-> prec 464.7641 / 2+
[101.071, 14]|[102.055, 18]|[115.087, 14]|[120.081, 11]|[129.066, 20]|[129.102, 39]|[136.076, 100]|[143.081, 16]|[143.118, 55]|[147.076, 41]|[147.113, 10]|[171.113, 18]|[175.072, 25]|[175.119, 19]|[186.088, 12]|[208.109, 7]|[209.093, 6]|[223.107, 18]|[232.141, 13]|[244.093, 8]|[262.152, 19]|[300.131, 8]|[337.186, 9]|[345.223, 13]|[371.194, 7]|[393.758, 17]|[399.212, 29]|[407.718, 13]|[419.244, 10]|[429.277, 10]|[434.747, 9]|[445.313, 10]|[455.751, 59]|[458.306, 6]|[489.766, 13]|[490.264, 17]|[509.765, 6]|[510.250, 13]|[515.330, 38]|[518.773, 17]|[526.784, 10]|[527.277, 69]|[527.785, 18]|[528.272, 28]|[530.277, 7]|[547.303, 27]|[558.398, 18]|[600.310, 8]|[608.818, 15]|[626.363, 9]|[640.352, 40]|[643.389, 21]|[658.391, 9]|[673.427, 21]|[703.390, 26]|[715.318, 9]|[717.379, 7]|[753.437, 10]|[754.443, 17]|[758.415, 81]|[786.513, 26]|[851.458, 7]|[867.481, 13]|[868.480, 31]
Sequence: AVDQGLIGR (confidence 99%)
Elemental formula: C39H69N13O13
Theoretical neutral mass: 927.5138 Da
Precursor mass error: -0.1 ppm
Explained intensity: 22%
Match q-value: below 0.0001
Protein match: TonB-dependent receptor (Celly_3126, F0RDY8)
Species: Cellulophaga lytica
Measured neutral mass: 927.514 Da
Peak identities:
m/z 101.071: immonium Q
m/z 143.118: a2
m/z 171.113: b2
m/z 175.119: y1
m/z 232.141: y2
m/z 345.223: y3
m/z 371.194: y7-NH3(2+)
m/z 458.306: y4
m/z 515.330: y5
m/z 626.363: y6-NH3
m/z 643.389: y6
m/z 758.415: y7
Apparently also in the isolation window: SSYGQNLLQHSR (3+, m/z 463.90): b2 175.072, y2 262.152, y3 399.212, y5 640.352, y6 753.437, y7 867.481

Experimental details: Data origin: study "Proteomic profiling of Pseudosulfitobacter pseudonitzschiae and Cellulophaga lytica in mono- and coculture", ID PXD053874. Species in the dataset: Cellulophaga lytica and Pseudosulfitobacter pseudonitzschiae. Cells harvested from RMAR agar plates, lysed in SDS/DTT buffer by sonication, digested using protein aggregation capture on microparticles; nano-LC (nLC1000) Orbitrap Exploris 480 data-dependent MS/MS, label-free quantification with MaxQuant. Sample conditions: material: cells from agar colonies; medium: RMAR agar (1.2% agar). Protease: trypsin. Instrument = Orbitrap Exploris 480; fragmentation = HCD.